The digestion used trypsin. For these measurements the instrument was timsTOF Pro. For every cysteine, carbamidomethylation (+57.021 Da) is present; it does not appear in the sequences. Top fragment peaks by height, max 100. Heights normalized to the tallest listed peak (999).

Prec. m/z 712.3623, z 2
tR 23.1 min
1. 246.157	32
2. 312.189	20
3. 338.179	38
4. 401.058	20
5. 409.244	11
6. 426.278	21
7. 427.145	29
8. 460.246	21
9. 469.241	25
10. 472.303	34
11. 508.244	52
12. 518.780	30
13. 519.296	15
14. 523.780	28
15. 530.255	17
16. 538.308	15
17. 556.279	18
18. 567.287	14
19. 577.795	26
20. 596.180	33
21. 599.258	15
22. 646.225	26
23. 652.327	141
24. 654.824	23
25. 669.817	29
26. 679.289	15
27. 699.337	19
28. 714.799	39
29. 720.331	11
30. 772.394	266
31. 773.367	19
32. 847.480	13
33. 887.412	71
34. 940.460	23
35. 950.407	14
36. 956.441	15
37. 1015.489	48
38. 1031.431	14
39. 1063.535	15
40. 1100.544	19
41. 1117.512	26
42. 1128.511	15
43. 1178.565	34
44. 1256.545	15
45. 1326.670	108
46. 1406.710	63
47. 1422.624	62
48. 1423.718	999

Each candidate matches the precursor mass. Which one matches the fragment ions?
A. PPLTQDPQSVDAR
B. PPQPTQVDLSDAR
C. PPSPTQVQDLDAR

Choose A, PPLTQDPQSVDAR. b and y ions matched to peaks: 12 for A, 4 for B and 4 for C.

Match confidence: 99%
Peak labels:
y2	246.16
internal PLT	312.19
y6^2	338.18
b4	409.24
y4	460.25
y9^2	508.24
b5-18	519.30
y5-17	530.26
b6	652.33
y12-18^2	654.82
y7	772.39
y8	887.41
y9	1015.49
b10	1063.54
b11	1178.57
y12	1326.67
parent	1423.72